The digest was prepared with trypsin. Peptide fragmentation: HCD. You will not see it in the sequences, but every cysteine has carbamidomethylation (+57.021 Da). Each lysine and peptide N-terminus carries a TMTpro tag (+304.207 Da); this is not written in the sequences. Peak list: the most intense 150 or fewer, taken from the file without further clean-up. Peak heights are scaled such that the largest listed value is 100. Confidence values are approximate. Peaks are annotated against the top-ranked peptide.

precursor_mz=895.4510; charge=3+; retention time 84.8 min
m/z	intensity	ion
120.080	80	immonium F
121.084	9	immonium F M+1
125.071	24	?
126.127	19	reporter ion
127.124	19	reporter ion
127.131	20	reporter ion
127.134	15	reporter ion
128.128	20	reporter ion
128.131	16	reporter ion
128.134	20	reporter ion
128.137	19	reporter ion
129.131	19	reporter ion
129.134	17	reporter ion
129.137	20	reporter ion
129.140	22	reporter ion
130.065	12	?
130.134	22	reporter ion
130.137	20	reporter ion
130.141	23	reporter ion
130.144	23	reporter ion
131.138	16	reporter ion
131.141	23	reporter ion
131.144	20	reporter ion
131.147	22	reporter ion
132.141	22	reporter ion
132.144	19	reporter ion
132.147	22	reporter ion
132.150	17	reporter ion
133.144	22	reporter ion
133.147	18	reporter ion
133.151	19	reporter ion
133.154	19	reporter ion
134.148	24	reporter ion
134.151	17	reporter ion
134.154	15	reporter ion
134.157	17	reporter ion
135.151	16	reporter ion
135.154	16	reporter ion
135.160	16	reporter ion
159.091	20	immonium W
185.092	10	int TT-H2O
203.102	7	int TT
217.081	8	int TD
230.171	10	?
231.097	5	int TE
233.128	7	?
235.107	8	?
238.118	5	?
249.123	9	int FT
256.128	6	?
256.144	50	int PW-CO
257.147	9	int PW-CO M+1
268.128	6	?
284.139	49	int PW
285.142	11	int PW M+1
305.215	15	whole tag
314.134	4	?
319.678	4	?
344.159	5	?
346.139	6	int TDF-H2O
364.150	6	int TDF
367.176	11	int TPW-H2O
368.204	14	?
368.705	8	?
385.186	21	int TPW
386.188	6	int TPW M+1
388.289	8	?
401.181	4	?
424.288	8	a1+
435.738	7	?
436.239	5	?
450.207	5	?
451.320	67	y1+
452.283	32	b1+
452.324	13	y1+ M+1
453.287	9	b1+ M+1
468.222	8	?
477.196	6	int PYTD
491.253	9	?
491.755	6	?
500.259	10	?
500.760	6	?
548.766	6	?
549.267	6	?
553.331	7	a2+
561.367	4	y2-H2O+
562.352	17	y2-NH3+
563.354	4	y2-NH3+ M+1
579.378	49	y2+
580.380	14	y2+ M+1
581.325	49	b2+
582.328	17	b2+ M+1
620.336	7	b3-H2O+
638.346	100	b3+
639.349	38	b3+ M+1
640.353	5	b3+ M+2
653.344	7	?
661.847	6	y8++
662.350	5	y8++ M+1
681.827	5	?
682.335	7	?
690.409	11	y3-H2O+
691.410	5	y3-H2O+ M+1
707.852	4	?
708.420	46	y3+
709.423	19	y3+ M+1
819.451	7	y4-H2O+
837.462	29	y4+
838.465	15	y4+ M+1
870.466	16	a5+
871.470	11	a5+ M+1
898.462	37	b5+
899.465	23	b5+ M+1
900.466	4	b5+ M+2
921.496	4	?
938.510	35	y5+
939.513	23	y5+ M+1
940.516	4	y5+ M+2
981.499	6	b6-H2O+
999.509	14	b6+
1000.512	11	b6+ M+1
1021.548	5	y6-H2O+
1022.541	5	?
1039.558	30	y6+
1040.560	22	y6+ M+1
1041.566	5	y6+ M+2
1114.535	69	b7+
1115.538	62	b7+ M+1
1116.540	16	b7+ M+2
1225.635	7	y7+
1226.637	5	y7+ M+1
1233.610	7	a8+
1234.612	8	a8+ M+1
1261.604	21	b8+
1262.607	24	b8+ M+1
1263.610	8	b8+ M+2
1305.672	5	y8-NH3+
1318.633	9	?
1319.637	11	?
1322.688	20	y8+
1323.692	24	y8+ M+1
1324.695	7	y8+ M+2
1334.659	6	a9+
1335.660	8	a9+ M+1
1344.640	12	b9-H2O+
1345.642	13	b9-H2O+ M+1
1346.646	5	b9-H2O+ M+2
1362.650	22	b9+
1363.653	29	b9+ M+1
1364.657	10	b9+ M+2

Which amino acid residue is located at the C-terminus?
Lysine (K)

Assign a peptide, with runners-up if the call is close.
FEGPYTDFTPWTTEEQK
Estimated confidence: almost certain

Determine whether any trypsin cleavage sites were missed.
Missed cleavages: none.

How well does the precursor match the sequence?
m/z calculated: 895.4507. Resulting error: +0.3 ppm.